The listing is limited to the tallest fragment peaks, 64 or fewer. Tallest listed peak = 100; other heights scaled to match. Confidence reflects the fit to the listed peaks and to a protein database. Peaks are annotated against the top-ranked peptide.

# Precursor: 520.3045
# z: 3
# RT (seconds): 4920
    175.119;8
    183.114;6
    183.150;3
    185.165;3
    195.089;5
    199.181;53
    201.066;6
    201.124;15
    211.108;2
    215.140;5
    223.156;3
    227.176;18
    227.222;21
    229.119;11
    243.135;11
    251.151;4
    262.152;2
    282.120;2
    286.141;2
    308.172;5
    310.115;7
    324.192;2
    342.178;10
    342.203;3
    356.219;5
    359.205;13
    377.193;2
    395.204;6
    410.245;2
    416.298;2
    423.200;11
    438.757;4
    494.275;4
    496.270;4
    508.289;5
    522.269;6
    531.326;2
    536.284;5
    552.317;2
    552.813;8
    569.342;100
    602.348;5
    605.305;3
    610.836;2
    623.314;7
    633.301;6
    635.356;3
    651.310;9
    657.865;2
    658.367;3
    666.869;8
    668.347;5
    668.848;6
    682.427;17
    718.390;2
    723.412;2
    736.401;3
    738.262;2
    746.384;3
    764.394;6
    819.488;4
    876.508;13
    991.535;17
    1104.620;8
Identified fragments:
- y1 +R, 175.12
- y2 +S, 262.15
- y3 +P, 359.21
- y5 +PL, 569.34
- y6 +I, 682.43
- y7 +H, 819.49
- y7(2+), 410.25
- y8 +G, 876.51
- y8(2+), 438.76
- y9 +D, 991.54
- y9(2+), 496.27
- y10 +I, 1104.62
- y10(2+), 552.81
- y11(2+) +V, 602.35
- y12(2+) +E, 666.87
- y13(2+) +L, 723.41
- b2 +LL, 227.18
- b3 +E, 356.22
- y3-17, 342.18
- y5-17, 552.32
- y12-18(2+), 657.87
- a2, 199.18
- internal GH, 195.09
- internal EV-28, 201.12
- internal EV-18, 211.11
- internal LE-28, 215.14
- internal HI-28, 223.16
- internal EV, 229.12
- internal LE, 243.14
- internal HI, 251.15
- internal IDG, 286.14
- internal GHI, 308.17
- internal DGH, 310.12
- internal LEV-18, 324.19
- internal LEV, 342.20
- internal IDGH, 423.20
- y12-18(2+) M+1, 658.37
Suggested sequence: LLEVIDGHIPLPSR (confidence 0.99)
PTMs: none; Molecular formula: C71H119N19O20; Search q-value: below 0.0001; Observed mass: 1557.892 Da

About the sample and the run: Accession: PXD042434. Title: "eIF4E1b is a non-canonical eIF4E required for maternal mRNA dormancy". Biological source: Danio rerio. The digestion used trypsin. How were the ions fragmented? By HCD.